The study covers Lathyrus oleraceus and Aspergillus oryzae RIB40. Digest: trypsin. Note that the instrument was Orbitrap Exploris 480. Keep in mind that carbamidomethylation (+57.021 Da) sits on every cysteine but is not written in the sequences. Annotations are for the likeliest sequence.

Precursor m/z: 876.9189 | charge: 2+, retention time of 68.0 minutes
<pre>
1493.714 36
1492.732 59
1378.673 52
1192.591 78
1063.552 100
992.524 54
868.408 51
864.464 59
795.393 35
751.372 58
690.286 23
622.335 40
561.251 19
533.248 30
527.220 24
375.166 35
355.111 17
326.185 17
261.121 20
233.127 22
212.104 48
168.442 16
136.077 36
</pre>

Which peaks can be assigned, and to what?
622.335 [y5] | 751.372 [y6 +E] | 864.464 [y7 +L] | 992.524 [y8 +Q] | 1063.552 [y9 +A] | 1192.591 [y10 +E] | 1378.673 [y11 +W] | 1492.732 [y12 +N] | 795.393 [y13^2 +P] | 261.121 [b2 +YP] | 375.166 [b3 +N] | 561.251 [b4 +W] | 690.286 [b5 +E] | 233.127 [a2] | 533.248 [a4] | 868.408 [prec-17^2] | 212.104 [internal PN] | 136.077 [imm Y]

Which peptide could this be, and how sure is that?
YPNWEAQLEAYNVR
Probability correct: 99%

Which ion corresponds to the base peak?
Peak at m/z 1063.552, assigned y9: the last 9 residues (AQLEAYNVR), charge 1+.